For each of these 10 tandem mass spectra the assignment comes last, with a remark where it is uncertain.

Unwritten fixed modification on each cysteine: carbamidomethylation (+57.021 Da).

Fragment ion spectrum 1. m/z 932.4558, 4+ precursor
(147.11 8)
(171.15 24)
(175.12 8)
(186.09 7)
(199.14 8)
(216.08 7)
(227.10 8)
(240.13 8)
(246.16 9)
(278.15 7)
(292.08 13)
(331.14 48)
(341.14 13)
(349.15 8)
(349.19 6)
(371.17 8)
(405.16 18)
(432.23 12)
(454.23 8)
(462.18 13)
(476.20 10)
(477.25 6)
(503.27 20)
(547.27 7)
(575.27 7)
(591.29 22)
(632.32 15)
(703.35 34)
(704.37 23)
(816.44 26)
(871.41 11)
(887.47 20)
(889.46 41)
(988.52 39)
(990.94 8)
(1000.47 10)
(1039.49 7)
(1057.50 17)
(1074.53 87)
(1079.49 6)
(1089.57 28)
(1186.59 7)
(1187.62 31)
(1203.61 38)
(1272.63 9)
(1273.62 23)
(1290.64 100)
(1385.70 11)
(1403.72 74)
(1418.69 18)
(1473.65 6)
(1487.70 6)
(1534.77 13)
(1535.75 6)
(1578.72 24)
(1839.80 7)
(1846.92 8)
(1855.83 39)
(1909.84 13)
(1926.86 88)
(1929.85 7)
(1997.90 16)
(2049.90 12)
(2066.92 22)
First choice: VVPENLGLQEGTHELCYNAACALIGQGQLNQAMK [90%]
Fragment ions:
ion	m/z
y1	147.11
a2	171.15
b2	199.14
y2	278.15
int. QAM	331.14
int. PEN	341.14
int. YNA	349.15
y3	349.19
int. PENL	454.23
y5	591.29
y6	704.37
y8	889.46
y10-NH3	1057.50
y10	1074.53
y11	1187.62

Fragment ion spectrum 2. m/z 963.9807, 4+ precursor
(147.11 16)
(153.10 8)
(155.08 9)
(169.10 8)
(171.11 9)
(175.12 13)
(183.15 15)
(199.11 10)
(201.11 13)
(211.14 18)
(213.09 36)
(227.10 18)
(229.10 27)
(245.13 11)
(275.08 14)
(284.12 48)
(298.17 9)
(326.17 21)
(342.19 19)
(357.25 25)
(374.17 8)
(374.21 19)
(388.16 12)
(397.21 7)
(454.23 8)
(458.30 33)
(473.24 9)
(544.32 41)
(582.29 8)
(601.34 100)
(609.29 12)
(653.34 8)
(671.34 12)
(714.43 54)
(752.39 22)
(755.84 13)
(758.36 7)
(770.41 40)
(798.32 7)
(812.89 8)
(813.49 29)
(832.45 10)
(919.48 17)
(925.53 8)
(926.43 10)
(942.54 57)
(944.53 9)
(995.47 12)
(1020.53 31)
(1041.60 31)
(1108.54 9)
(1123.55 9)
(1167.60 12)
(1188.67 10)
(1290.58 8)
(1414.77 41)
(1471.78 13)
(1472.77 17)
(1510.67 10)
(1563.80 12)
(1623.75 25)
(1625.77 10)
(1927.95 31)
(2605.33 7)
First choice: NCIQLAACEAHELLPMIPDLPADLFTSCLTTPIK [90%]
Fragment ions:
ion	m/z
y1	147.11
b2	275.08
y3	357.25
b3	388.16
y4	458.30
b13++	755.84
y7	832.45
y8	919.48
b16++	926.43
y9	1020.53
y10	1167.60
b13	1510.67
y14	1563.80
b14	1623.75

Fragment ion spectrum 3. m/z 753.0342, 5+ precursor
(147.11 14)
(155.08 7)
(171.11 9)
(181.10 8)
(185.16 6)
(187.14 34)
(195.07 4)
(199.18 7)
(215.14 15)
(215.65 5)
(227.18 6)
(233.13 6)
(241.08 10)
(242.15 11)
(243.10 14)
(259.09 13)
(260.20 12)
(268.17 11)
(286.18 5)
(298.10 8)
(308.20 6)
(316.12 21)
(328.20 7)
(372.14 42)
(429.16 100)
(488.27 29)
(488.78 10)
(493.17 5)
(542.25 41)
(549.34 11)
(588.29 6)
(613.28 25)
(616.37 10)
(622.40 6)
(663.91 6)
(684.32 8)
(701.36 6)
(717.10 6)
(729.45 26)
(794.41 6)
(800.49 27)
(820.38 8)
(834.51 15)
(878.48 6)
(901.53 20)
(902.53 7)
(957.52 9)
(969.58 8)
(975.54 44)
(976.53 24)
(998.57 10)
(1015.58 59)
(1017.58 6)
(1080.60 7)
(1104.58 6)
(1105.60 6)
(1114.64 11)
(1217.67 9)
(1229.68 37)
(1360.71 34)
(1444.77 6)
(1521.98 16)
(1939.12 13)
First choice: TLAPPLLQITGPYFPTLPGLLLQVLEPPQHGALQK [90%]
Fragment ions:
ion	m/z
y1	147.11
a2	187.14
b2	215.14
int. GAL	242.15
b3-H2O	268.17
b3	286.18
int. PPL	308.20
y9++	488.27
int. PPLLQ	549.34
int. PPQHGA	588.29
int. PGLLLQ	622.40
b8	834.51
y8	878.48
y9	975.54
y27+++	976.53
y19-NH3++	1017.58
y10	1104.58
y11	1217.67
y13	1444.77

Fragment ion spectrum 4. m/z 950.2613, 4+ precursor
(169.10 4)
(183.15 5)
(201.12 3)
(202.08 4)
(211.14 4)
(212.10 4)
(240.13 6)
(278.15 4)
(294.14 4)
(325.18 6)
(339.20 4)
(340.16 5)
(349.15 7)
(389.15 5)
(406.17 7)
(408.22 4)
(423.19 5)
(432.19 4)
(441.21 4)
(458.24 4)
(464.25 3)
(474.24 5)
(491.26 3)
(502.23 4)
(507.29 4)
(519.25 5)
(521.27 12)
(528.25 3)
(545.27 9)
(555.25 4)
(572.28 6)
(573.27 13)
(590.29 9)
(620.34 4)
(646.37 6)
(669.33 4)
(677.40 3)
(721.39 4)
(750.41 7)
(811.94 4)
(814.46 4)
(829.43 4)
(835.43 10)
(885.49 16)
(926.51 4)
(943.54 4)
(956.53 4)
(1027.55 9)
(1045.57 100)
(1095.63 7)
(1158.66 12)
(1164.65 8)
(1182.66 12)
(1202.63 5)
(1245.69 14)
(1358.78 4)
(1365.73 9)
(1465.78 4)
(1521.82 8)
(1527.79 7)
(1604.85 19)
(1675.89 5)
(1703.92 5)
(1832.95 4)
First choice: NSFGLAPAAPLQVHAPLSPNQTVELSLPLNTVGSVMK [90%]
Fragment ions:
ion	m/z
int. AP	169.10
int. PL-CO	183.15
int. LS	201.12
b2	202.08
int. PL	211.14
int. PN	212.10
int. APA	240.13
y2	278.15
int. PLN	325.18
int. PLQ	339.20
int. PNQ	340.16
b3	349.15
b4-NH3	389.15
b4	406.17
int. PNQT	441.21
y4	464.25
a5	491.26
b5-NH3	502.23
b5	519.25
y5	521.27
b6-H2O	572.28
b6-NH3	573.27
b6	590.29
y6	620.34
int. PLQVHA	646.37
b7-H2O	669.33
y7	721.39
b9	829.43
y8	835.43
y10-H2O	1027.55
y10	1045.57
y11	1158.66
y12	1245.69
y13	1358.78

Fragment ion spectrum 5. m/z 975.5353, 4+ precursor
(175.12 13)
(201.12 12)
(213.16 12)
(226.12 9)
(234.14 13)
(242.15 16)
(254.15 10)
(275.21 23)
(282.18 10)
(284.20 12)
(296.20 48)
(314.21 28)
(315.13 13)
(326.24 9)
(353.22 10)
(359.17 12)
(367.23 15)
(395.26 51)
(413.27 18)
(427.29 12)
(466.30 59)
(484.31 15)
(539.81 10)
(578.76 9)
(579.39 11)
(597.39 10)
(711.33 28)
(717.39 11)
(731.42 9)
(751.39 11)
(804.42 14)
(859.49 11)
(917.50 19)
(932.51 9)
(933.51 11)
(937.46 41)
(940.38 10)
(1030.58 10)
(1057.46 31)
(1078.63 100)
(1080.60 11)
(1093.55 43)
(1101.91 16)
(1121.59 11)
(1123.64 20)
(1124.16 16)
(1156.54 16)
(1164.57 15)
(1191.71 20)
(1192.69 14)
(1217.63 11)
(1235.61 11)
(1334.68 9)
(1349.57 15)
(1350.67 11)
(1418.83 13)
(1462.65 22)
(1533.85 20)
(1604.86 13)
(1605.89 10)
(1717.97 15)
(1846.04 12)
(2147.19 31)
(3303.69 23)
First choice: LSILVAPPSGSIGDCSVVSTIQLADQVLPHLLEVDKK [90%]
Fragment ions:
ion	m/z
b2	201.12
y2	275.21
y7+++	282.18
int. LVA	284.20
b3-H2O	296.20
b3	314.21
int. ADQ	315.13
int. ILV	326.24
int. SILV	413.27
b4	427.29
y9++	539.81
b6-H2O	579.39
b6	597.39
y6	731.42
y15++	859.49
y18++	1030.58
y9	1078.63
y20++	1123.64
y10	1191.71
b13	1192.69
y12	1418.83
y13	1533.85
y15	1717.97
y16	1846.04
y19	2147.19

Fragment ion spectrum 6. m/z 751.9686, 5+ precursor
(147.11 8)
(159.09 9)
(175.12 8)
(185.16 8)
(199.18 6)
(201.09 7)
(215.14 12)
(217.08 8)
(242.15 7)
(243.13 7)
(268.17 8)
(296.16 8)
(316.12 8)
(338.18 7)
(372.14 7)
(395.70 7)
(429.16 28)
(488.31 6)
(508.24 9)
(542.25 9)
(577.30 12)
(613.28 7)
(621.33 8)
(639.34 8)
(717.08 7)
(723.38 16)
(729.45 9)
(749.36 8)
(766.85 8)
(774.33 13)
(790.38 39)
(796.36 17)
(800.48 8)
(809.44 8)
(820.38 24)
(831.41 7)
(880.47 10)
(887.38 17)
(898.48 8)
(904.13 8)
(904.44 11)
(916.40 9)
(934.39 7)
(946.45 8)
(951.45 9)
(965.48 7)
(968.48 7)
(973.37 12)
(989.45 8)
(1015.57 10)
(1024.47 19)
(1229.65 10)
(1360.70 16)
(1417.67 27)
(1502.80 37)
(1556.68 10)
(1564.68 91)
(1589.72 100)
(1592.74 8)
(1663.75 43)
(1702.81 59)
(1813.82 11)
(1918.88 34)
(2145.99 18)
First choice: LTCNDTSAALLISHIVQSEIGDFDEASDREHLAK [90%]
Fragment ions:
ion	m/z
y1	147.11
b2	215.14
int. DEA	316.12
int. ISH	338.18
b14++	749.36
y13++	766.85
b9	934.39
b13	1360.70
y12	1417.67
y14	1589.72
y15	1702.81
y16-H2O	1813.82
y17	1918.88
y19	2145.99

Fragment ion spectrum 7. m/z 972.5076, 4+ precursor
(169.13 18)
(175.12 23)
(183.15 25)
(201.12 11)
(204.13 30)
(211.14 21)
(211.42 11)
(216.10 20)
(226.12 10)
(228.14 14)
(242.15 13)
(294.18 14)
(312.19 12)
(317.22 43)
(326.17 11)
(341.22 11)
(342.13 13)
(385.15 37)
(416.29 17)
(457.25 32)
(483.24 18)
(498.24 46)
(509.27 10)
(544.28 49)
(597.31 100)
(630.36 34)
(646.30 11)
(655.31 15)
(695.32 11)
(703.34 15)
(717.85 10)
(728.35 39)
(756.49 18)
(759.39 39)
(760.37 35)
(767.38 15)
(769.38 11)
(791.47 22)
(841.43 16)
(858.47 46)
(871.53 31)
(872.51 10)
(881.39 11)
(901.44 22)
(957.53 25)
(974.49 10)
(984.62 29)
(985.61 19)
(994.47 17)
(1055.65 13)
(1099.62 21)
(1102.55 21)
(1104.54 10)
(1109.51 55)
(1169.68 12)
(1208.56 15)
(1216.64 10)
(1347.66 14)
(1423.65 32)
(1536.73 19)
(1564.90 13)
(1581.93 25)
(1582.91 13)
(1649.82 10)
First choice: LFQHKNPEDPVEVPGGFLSDLNPASLQVVEGALVDR [60%]; alternatively M[+15.9949]IHTPDADLDVTNILQADEPVPLTTNALDLNLVLGK as its M+1 isotope [5%]
Different peptides fit this precursor.
Fragment ions, assuming the first:
ion	m/z
y1	175.12
b14+++	544.28
y6	630.36
b12++	717.85
y7	759.39
b13++	767.38
y8-NH3	841.43
y8	858.47
y9	957.53

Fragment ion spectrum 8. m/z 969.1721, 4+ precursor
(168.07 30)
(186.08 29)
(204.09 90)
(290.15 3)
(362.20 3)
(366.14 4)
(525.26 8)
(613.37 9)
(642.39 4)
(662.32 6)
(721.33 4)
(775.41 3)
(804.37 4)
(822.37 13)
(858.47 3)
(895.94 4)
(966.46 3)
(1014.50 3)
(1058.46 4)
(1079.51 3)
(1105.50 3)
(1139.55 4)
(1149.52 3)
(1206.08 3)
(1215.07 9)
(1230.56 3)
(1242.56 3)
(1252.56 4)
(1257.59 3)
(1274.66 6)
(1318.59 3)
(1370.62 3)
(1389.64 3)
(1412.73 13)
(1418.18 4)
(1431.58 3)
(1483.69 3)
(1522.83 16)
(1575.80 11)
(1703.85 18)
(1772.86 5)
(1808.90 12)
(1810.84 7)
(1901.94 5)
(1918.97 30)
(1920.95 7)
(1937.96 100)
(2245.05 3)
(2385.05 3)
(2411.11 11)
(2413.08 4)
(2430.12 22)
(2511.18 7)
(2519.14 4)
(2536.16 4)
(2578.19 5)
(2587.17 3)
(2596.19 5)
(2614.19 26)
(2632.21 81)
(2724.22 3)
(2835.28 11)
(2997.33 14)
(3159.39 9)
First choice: MEQEAGEEPGLGRSTAPKDFHFYHM[+15.9949]DLYDSEDR [55%]
Fragment ions:
ion	m/z
y2	290.15
b16++	822.37
y16-H2O++	1058.46
y19-H2O	2385.05
b23	2578.19

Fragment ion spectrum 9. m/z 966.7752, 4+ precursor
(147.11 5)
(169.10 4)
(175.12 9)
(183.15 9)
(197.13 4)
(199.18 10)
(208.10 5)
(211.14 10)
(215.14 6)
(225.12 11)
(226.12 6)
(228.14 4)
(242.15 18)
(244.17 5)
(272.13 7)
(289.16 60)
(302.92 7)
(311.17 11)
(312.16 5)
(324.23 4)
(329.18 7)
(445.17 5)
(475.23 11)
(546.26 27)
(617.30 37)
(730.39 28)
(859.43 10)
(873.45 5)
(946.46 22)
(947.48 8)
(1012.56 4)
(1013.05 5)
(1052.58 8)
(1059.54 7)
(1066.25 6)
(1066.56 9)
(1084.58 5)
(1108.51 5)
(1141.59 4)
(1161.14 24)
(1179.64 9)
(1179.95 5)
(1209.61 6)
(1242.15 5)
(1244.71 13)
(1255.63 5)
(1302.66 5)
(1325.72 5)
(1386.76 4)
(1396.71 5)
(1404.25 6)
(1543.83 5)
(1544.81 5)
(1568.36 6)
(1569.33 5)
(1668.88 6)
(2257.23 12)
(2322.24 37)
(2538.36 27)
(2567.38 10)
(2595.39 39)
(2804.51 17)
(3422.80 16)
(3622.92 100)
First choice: LQSLNLTGNRLDAFPAELFRPGALPLLSELAAADNR [90%]
Fragment ions:
ion	m/z
int. PA	169.10
y1	175.12
int. LP-CO	183.15
int. LT-H2O	197.13
int. LP	211.14
int. LT	215.14
b2-NH3	225.12
int. PGA	226.12
int. LN	228.14
b2	242.15
y2-NH3	272.13
y2	289.16
b3-H2O	311.17
b3-NH3	312.16
int. LPL	324.23
b3	329.18
y4	475.23
y5	546.26
y6	617.30
y7	730.39
y8	859.43
y9	946.46
y19++	1012.56
y10	1059.54
y32+++	1141.59
y22++	1161.14
b12	1325.72
b14	1543.83
b20	2257.23
b24	2595.39
y32	3422.80
y34	3622.92

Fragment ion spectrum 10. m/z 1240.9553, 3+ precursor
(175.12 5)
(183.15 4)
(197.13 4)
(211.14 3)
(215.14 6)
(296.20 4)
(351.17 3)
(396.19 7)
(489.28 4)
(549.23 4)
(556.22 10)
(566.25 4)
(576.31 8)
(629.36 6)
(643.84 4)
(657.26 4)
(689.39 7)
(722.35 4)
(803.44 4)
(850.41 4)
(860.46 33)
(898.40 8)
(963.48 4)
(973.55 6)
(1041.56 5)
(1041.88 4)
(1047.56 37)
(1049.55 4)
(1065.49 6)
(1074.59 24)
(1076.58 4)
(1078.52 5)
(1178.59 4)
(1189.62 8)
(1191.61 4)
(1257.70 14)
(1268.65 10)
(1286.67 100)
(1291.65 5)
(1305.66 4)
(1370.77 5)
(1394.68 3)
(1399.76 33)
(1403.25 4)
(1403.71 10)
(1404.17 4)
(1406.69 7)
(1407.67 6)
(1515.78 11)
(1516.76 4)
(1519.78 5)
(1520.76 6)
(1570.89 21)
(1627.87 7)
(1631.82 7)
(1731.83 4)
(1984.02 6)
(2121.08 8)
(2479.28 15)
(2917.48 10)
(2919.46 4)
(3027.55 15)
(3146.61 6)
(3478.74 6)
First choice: EIGNCTQITNLDLQHNELLDLPDTIGNLSSLNR [90%]
Fragment ions:
ion	m/z
y1	175.12
int. LP-CO	183.15
int. LP	211.14
a2	215.14
b4-H2O	396.19
y4	489.28
b5-H2O	556.22
y5	576.31
y12++	643.84
b6-H2O	657.26
y6	689.39
y7	803.44
y8	860.46
b8-H2O	898.40
y9	973.55
y10	1074.59
y11	1189.62
y12-H2O	1268.65
y12	1286.67
y13	1399.76
y15	1627.87
y18	1984.02
y19	2121.08
y31	3478.74

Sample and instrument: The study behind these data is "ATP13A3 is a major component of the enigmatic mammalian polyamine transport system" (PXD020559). Origin (species): Cricetulus griseus. Digest: trypsin. MS used: Q Exactive HF. Fragment peaks have been charge-reduced to 1+ wherever their charge could be determined.